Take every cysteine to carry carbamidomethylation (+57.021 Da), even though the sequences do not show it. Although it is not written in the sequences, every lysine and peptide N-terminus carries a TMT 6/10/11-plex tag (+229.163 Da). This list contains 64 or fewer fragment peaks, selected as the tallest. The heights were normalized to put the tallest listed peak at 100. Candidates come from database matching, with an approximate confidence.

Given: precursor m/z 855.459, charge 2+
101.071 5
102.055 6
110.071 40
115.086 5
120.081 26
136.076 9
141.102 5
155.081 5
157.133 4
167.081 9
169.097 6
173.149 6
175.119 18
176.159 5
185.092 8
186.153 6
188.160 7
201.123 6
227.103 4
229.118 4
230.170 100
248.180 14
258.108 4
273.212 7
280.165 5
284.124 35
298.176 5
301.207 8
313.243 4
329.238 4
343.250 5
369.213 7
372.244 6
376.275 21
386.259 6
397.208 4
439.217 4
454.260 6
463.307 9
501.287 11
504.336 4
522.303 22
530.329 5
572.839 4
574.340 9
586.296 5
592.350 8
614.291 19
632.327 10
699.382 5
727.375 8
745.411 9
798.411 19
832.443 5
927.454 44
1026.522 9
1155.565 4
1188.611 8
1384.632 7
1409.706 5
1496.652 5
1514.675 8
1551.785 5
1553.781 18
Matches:
1) AAEMLSQLDLFSR	very strong, 99%
Modifications: only the fixed ones
Calculated monoisotopic mass: 1708.9021 Da
Bonds covered: 8 of 12
Protein: Immunoglobulin-binding protein 1 (IGBP1, P78318)
Location: 52-64
Species: Homo sapiens
Precursor neutral mass: 1708.903 Da
Order not fixed by the main ion series: Q7-D9, L10-S12
Annotation:
y1: 175.119
y4: 522.303
y12: 1409.706
b1: 301.207
b2: 372.244
b3: 501.287
b4: 632.327
b5: 745.411
b6: 832.443
b9: 1188.611
a1: 273.212
imm. Q: 101.071
imm. E: 102.055
imm. F: 120.081
intact tag: 230.170

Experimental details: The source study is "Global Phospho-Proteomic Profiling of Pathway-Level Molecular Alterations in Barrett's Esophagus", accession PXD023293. Species of origin: Homo sapiens. The sample: material: esophageal biopsy; multiplexed: Barrett's esophagus, paired adjacent normal and non-Barrett's control biopsies. Enzyme used for proteolysis: trypsin. The peptides were measured on Q Exactive HF-X. Peaks come from MaxQuant's processed lists, in which most multiply charged fragments are given as 1+.